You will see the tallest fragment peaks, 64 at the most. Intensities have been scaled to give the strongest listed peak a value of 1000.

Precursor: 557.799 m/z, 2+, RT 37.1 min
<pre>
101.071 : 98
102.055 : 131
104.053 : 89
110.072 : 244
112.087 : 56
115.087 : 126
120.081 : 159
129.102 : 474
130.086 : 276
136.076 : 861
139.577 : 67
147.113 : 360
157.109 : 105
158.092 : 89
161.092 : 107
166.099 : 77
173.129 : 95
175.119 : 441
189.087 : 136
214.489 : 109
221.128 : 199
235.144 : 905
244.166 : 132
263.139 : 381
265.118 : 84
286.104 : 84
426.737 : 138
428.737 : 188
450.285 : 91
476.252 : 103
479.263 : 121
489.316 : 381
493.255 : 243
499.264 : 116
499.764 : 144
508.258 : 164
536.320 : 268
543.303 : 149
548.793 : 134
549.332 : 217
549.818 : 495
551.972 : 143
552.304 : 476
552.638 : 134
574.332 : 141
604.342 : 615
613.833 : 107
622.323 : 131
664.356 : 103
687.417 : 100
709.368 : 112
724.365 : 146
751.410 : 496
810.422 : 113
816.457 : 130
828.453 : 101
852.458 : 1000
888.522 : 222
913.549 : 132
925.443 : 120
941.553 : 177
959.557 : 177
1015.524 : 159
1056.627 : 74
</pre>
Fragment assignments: 147.113 (y1) | 489.316 (y4) | 604.342 (y5) | 751.410 (y6) | 852.458 (y7) | 426.737 (y7++) | 1015.524 (y8) | 263.139 (b2) | 129.102 (y1-H2O) | 130.086 (y1-NH3) | 499.264 (y8-H2O++) | 235.144 (a2) | 548.793 (prec-H2O++) | 265.118 (YT internal) | 112.087 (imm R-NH3) | 120.081 (imm F) | 136.076 (imm Y) | 499.764 (y8-H2O++ isotope)
First choice: VYTFN[Deamidated]SVRK
Estimated confidence: 99%
Runners-up: none
Chemical formula: C51H79N13O15 | Monoisotopic mass: 1113.5819 Da | Matched intensity: 48% | Backbone bonds with an ion: 6 of 8 | Precursor neutral mass: 1113.583 Da

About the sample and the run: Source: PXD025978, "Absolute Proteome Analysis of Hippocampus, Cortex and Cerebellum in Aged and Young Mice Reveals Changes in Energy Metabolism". Source organism: Mus musculus. Label-free total protein approach proteomics comparing young (1 month) and aged (22 month) mouse brains. Hippocampus, frontal cortex and cerebellum from five animals per age group were analysed to assess age-related changes in energy metabolism and neurotransmission proteins. Sample details: strain: C57BL/10J; extract: SDS lysate, MED FASP LysC and trypsin digest. Enzymatic digestion was performed using trypsin. The spectra come from Q Exactive HF, and fragmentation was by HCD.